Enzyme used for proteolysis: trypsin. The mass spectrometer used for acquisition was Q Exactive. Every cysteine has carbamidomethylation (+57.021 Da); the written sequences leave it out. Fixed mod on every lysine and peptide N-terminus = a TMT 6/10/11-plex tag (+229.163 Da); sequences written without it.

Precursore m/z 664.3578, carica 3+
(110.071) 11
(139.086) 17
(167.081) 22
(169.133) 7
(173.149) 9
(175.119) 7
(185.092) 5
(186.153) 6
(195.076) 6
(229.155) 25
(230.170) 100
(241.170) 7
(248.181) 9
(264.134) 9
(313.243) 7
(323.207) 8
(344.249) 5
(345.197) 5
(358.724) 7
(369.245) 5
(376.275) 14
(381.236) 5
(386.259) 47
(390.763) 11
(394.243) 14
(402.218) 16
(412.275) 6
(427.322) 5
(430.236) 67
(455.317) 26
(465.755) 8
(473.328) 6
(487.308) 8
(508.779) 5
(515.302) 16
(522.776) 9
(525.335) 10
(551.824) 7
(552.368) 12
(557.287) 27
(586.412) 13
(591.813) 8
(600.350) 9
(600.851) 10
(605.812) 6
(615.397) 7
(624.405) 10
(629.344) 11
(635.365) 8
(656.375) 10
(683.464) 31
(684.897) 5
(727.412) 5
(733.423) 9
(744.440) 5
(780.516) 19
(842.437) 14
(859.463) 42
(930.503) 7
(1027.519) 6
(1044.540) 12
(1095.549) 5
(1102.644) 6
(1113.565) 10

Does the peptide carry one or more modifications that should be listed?
Yes, as follows: phosphorylation on S9.

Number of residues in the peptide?
It has 14 residues.

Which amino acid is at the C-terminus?
Leucine or isoleucine, i.e. L/I.

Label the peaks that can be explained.
229.16: y2, 586.41: y3, 683.46: y4, 780.52: y5, 390.76: y5(2+), 744.44: b5, 859.46: b6, 430.24: b6(2+), 930.50: b7, 465.76: b7(2+), 1044.54: b8, 522.78: b8(2+), 525.34: b3-NH3, 656.38: b4-NH3, 727.41: b5-NH3, 842.44: b6-NH3, 1027.52: b8-NH3, 1113.57: b9-H3PO4, 557.29: b9-H3PO4(2+), 605.81: b10-H3PO4(2+), 552.37: int PPK, 230.17: cleaved tag

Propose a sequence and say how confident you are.
RVGMADANS(ph)PPKPL (confidence 0.99)

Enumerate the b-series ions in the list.
b5, b6, b7 and b8.

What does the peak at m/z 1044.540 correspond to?
m/z 1044.540 is due to b8, that is, the first 8 residues (RVGMADAN), charge 1+.

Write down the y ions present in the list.
y2, y3, y4 and y5.

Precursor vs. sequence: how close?
theoretical_mz=664.3565; error=+2.0 ppm.